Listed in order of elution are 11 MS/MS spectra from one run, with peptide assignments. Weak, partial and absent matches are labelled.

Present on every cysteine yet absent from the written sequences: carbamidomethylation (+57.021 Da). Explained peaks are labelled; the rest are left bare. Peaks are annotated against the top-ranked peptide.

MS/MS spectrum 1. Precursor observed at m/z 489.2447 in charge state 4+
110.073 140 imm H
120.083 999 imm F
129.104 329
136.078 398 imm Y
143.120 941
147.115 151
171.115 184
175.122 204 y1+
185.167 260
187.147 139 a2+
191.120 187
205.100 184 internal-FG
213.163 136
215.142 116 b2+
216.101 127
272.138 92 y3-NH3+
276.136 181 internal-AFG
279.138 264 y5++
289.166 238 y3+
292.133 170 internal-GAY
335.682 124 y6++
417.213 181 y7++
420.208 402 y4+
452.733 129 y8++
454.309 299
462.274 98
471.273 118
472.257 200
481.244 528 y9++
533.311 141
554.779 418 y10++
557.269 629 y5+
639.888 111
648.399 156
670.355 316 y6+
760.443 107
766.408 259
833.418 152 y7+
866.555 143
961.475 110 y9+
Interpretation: LTKDDNSAFGAYLHMGGR via the M+1 peak
Match confidence: 98%

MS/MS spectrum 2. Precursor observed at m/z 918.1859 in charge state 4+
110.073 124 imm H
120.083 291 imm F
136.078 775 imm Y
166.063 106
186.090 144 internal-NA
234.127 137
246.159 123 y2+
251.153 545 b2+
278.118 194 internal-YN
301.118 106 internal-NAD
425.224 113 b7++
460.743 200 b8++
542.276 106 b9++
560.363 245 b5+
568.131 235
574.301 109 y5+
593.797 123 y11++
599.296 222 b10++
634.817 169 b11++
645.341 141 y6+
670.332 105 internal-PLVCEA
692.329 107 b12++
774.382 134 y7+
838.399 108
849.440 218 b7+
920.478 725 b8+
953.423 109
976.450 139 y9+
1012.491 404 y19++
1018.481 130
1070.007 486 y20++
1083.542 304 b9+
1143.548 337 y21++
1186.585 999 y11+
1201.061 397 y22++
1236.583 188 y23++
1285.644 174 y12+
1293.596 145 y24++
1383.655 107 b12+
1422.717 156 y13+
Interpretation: LHPLVCEAYNADFDGDQMAVHVPLSDEAQAEAR via the M+1 peak
Match confidence: 99%

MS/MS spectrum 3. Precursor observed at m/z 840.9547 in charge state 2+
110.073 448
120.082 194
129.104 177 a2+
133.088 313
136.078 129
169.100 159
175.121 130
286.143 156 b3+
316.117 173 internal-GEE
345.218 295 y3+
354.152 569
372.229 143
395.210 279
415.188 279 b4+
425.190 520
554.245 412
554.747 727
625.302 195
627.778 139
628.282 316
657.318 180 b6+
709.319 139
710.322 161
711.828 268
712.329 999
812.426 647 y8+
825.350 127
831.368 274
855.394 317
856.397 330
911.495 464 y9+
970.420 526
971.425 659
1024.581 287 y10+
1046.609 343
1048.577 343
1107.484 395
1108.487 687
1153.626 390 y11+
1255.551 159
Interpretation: VGEEIEIVGIN[Ammonia-loss]EAPTK
Match confidence: 35%

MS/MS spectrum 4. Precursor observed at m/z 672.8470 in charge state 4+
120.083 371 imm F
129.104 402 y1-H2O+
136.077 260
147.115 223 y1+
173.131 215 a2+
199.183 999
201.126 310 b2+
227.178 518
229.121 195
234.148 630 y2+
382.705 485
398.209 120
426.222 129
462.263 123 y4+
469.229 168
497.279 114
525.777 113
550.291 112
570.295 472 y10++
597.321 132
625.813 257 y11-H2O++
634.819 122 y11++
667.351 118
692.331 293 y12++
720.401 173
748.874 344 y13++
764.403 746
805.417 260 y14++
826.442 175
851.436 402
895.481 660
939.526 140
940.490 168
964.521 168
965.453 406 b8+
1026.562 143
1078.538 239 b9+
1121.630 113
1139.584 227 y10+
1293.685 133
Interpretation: LSMEKDNFLILDEPTNHLDIDSK via the M+1 peak
Match confidence: 90%

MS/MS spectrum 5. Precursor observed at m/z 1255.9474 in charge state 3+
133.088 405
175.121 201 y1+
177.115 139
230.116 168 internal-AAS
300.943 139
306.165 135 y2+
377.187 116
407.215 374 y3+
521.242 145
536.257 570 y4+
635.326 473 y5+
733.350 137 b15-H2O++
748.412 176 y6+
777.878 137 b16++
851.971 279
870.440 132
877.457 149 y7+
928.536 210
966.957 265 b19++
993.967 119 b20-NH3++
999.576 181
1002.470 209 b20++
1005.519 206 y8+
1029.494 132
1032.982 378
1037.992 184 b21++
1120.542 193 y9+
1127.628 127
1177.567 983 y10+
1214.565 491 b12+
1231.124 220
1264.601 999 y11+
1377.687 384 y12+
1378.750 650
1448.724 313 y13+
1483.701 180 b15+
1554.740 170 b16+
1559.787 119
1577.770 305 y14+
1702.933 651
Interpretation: AMIDVASHSTSNPTAASQYAAIEALSGDQEIVETMR via the M+1 peak
Match confidence: 99%

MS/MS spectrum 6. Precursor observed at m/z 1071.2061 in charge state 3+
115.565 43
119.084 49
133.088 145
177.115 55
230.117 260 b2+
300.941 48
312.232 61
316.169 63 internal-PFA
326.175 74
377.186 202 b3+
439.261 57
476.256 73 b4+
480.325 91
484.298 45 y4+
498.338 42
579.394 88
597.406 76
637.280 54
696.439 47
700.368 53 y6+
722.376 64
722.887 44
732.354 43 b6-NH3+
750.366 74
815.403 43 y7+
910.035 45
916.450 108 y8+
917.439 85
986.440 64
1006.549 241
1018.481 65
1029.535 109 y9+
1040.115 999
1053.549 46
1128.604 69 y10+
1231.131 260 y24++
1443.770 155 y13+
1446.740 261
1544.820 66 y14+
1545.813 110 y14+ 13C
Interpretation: TQFVCIPTTSGTGSEVTPFAVITDSETHVK via the M+2 peak
Match confidence: 90%

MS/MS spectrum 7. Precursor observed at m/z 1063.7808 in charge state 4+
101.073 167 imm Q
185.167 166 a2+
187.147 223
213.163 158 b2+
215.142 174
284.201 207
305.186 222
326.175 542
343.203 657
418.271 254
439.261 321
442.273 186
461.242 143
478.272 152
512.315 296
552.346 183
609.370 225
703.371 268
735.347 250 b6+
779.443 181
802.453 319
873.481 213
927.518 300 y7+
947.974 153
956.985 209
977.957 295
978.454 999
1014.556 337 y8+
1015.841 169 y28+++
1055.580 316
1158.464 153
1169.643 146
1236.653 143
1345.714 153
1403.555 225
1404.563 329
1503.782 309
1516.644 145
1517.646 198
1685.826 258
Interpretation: VIEDFMIQGGDPDGTGM[Oxidation]GGESIWGKPFGVEISPELYHIR via the M+2 peak
Match confidence: 35%
Alternatives: VIEDFMIQGGDPDGTGMGGESIW[Oxidation]GKPFGVEISPELYHIR via the M+2 peak (prob. 15%)
The fragments leave the site open.

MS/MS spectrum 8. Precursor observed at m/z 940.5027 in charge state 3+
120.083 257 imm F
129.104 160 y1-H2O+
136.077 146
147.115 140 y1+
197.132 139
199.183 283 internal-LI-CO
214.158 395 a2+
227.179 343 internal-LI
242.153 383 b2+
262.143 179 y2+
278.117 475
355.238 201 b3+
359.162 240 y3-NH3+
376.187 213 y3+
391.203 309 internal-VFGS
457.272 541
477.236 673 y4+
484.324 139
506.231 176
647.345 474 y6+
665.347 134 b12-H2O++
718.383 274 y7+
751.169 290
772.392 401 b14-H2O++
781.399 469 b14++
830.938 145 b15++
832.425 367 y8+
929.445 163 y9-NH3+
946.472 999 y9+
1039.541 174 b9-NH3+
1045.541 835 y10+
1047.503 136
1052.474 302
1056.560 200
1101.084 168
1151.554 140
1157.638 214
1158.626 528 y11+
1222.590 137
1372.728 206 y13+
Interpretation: QLIDETKEVFGSVDVLVNNAGITNDK via the M+1 peak
Match confidence: 99%

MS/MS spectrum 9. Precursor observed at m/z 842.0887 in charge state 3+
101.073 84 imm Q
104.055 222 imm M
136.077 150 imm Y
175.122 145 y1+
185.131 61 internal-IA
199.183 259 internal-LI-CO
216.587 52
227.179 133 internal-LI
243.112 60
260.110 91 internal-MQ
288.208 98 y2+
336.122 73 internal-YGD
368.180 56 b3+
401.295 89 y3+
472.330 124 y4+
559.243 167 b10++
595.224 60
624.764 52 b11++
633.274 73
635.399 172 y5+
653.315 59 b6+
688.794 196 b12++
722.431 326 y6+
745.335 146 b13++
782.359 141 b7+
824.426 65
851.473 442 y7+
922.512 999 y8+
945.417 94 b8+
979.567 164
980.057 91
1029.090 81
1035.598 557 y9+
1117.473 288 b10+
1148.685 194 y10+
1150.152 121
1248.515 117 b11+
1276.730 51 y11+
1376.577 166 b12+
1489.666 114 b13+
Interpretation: MVHN[Deamidated]GIEYGDMQLIAESYALLR
Match confidence: 95%

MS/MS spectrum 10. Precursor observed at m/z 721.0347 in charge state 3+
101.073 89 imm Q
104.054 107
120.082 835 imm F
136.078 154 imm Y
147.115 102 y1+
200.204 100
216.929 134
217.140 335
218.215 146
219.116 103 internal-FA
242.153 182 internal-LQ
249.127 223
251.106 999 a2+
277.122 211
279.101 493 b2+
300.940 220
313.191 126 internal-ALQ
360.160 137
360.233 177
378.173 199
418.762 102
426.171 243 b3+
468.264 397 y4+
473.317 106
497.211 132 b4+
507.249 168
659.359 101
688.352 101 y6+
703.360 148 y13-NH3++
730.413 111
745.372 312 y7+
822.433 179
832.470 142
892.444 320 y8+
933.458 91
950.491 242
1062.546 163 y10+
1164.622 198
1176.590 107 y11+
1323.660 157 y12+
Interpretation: DYFALQVFNGLFGGYPHSK via the M+1 peak
Match confidence: 99%

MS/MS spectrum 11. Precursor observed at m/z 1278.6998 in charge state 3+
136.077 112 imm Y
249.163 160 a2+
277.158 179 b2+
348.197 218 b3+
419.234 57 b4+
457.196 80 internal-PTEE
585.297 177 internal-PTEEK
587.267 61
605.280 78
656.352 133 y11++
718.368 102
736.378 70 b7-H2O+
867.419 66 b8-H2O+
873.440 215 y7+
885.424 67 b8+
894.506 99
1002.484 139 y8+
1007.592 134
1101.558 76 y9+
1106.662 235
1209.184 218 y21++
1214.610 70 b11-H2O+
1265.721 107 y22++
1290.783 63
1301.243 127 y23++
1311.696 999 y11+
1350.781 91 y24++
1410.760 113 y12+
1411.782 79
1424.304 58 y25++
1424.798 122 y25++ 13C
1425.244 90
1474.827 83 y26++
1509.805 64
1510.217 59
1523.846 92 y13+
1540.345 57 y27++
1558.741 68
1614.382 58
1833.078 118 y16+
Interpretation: YLAATSFMTFVALPTEEKPVILVPLVEPETLEER via the M+1 peak
Match confidence: 99%

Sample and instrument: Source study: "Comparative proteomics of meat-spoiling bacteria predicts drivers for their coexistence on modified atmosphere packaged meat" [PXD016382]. Recorded for this sample: material: bacterial cells; medium: meat simulation medium; time: exponential growth phase. Proteolytic enzyme: trypsin. Instrument used: Q Exactive HF-X. Fragmentation used: HCD.